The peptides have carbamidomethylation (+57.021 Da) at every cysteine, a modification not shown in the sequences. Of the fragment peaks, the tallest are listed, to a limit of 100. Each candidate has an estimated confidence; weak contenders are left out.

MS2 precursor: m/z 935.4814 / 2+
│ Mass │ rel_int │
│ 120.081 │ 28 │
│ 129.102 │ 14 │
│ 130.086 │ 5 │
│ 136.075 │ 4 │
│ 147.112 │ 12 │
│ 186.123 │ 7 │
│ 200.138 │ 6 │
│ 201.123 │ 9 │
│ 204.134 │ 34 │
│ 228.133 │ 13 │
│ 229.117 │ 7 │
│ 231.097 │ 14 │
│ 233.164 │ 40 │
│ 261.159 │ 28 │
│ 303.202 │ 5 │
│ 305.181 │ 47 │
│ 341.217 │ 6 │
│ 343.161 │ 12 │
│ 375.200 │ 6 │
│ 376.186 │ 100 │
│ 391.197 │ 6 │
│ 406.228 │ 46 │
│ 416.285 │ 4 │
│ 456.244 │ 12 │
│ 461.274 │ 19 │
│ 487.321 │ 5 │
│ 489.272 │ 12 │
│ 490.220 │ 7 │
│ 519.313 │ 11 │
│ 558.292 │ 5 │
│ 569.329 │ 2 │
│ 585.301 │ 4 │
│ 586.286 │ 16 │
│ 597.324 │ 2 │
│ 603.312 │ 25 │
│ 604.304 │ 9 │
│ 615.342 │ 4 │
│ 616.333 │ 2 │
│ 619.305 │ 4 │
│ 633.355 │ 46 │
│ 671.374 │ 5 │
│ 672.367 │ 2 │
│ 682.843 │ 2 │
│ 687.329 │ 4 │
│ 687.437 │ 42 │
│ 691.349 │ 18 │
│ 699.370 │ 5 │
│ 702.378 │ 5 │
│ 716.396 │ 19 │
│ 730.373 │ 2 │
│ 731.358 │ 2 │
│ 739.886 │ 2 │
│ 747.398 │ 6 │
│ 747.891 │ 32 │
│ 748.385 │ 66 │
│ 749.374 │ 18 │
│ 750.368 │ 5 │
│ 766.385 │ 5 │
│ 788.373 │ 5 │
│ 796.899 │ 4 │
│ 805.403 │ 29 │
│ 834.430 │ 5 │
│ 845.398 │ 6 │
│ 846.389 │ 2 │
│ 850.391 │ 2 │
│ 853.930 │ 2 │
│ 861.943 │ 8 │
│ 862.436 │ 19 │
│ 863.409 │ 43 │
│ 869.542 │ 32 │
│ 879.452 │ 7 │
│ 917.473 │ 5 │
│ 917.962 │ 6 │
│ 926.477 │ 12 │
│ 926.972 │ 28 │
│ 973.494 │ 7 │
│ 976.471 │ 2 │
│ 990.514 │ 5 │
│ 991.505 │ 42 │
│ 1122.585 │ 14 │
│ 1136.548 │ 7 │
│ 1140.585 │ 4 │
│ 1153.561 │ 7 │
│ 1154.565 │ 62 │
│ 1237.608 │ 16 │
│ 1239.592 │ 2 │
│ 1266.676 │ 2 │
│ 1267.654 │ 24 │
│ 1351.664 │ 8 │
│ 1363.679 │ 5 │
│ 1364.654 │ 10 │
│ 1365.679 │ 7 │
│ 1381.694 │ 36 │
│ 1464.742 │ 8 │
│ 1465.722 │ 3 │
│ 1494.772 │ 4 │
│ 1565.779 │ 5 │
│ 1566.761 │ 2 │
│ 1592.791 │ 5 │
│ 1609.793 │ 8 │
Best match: FLDINLYKDN(deam)NITTGK
Confidence in the match: 99%
Modified residues: deamidation on N10
Calculated monoisotopic mass: 1868.9520 Da
Error: -2.0 ppm
Share of listed intensity explained: 81%
Bonds covered: 15 of 15
Taxon: Homo sapiens
Observed mass: 1868.948 Da
Peak annotations: 147.11 (y1 +K), 204.13 (y2 +G), 305.18 (y3 +T), 406.23 (y4 +T), 519.31 (y5 +I), 633.36 (y6 +N), 748.39 (y7 +N(deam)), 863.41 (y8 +D), 991.51 (y9 +K), 1154.57 (y10 +Y), 1267.65 (y11 +L), 1381.69 (y12 +N), 691.35 (y12++), 1494.77 (y13 +I), 747.89 (y13++), 1609.79 (y14 +D), 805.40 (y14++), 861.94 (y15++ +L), 261.16 (b2 +FL), 376.19 (b3 +D), 489.27 (b4 +I), 603.31 (b5 +N), 716.40 (b6 +L), 879.45 (b7 +Y), 1122.59 (b9 +KD), 1237.61 (b10 +N(deam)), 619.31 (b10++), 1464.74 (b12 +NI), 1565.78 (b13 +T), 862.44 (b15++ +TG), 129.10 (y1-H2O), 130.09 (y1-NH3), 186.12 (y2-H2O), 615.34 (y6-H2O), 616.33 (y6-NH3), 730.37 (y7-H2O), 731.36 (y7-NH3), 845.40 (y8-H2O), 846.39 (y8-NH3), 973.49 (y9-H2O), 1136.55 (y10-H2O), 1363.68 (y12-H2O), 1364.65 (y12-NH3), 682.84 (y12-NH3++), 796.90 (y14-NH3++), 585.30 (b5-H2O), 586.29 (b5-NH3), 699.37 (b6-NH3), 233.16 (a2), 461.27 (a4), 926.48 (prec-H2O++), 926.97 (prec-NH3++), 200.14 (internal-IN-CO), 201.12 (internal-LD-CO), 228.13 (internal-IN), 229.12 (internal-LD), 341.22 (internal-INL), 343.16 (internal-DIN), 391.20 (internal-NLY), 456.24 (internal-LDIN), 120.08 (imm F), 136.08 (imm Y)

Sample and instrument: The sample originates from Homo sapiens. Peptides were produced with trypsin as the protease. Fragmented using HCD.